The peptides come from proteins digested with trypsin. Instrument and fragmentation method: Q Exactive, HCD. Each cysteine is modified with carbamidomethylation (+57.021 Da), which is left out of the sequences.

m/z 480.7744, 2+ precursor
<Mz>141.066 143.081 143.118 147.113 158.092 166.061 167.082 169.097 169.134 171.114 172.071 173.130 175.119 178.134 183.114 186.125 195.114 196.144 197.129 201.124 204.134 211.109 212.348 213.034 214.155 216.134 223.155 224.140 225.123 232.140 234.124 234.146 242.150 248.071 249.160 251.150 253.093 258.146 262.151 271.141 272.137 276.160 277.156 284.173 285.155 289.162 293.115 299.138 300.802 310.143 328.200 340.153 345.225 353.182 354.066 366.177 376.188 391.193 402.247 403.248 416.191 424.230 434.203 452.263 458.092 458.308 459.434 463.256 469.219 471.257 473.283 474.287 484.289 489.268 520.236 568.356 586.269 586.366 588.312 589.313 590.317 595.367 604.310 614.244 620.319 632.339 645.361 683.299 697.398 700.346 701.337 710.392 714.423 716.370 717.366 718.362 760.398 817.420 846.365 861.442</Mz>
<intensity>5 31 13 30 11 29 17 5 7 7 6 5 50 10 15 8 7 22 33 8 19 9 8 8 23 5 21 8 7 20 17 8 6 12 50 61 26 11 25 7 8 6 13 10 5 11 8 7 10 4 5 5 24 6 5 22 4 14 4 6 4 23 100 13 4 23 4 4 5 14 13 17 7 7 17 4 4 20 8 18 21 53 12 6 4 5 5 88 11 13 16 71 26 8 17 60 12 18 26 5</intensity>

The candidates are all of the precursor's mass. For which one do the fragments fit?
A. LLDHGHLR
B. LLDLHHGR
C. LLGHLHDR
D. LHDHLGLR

D fits best.

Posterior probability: 0.99
Labelled peaks:
mz,ion
710.39,y6
251.15,b2
595.37,y5
175.12,y1
345.23,y3
458.31,y4
424.23,y7^2
366.18,b3
223.16,a2
158.09,y1-NH3
328.20,y3-NH3